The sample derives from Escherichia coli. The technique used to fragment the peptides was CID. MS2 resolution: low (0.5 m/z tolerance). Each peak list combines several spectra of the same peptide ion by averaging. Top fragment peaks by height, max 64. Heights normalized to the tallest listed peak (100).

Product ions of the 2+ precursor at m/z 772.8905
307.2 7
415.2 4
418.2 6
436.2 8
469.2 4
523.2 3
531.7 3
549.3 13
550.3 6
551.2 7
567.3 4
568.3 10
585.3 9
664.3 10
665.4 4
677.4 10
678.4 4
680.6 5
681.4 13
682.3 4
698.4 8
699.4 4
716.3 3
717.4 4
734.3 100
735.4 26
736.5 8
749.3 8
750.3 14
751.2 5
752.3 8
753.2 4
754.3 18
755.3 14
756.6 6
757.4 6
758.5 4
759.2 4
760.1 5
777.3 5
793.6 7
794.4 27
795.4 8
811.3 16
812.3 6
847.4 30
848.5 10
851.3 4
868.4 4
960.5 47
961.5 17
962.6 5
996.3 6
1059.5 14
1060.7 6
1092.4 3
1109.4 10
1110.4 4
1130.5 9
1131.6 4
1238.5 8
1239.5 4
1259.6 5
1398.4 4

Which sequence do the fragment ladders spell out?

Charge 2+ and m/z 772.8905 put the neutral mass of the precursor at 1543.766 Da.

With water plus a proton (19.018) as the starting point, the y ladder from the C-terminus reads:
y(n) 307.2: +288.2 = a gap, not read here
y(n) 436.2: +129.0 = E
y(n) 549.3: +113.1 = L/I
y(n) 677.4: +128.1 = K/Q
y(n) 734.3: +56.9 = G
y(n) 847.4: +113.1 = L/I
y(n) 960.5: +113.1 = L/I
y(n) 1059.5: +99.0 = V
y(n) 1130.5: +71.0 = A
y(n) 1259.6: +129.1 = E
Going from the last y ion to the whole peptide (MH+): 285.2 = a gap that could be E + R, or V + W

b series, read from the N-terminus, beginning at a proton (1.007):
b(n) 415.2: +414.2 = a gap, not read here
b(n) 585.3: +170.1 = a gap that could be A + V, or G + L/I
b(n) 698.4: +113.1 = L/I
b(n) 811.3: +112.9 = L/I
b(n) 868.4: +57.1 = G
b(n) 996.3: +127.9 = K/Q
b(n) 1109.4: +113.1 = L/I
b(n) 1238.5: +129.1 = E
From the final b ion to the full peptide (MH+, water subtracted): 288.3 = a gap, not read here

Putting the steps together: <gap 285.2>EAVLLG(K/Q)LE<gap 288.2>. This is not a full sequence. Read L as L or I.

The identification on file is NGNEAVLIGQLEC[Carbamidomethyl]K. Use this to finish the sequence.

285.2 Da is NGN, whose residues add up to 285.107.
288.2 Da is C[Carbamidomethyl]K, whose residues add up to 288.126.
The peptide's calculated mass is 1543.766 Da.

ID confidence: 99%
Ion assignments: 307.2 y2, 415.2 b4, 418.2 y3-H2O, 436.2 y3, 469.2 b5-NH3, 549.3 y4, 550.3 y4 isotope, 567.3 b6-H2O, 568.3 b6-NH3, 585.3 b6, 677.4 y5, 678.4 y5 isotope, 681.4 b7-NH3, 682.3 b7-NH3 isotope, 698.4 b7, 699.4 b7 isotope, 717.4 y6-NH3, 734.3 y6, 735.4 y6 isotope, 794.4 b8-NH3, 795.4 b8-NH3 isotope, 811.3 b8, 812.3 b8 isotope, 847.4 y7, 848.5 y7 isotope, 851.3 b9-NH3, 868.4 b9, 960.5 y8, 961.5 y8 isotope, 996.3 b10, 1059.5 y9, 1060.7 y9 isotope, 1092.4 b11-NH3, 1109.4 b11, 1110.4 b11 isotope, 1130.5 y10, 1131.6 y10 isotope, 1238.5 b12, 1239.5 b12 isotope, 1259.6 y11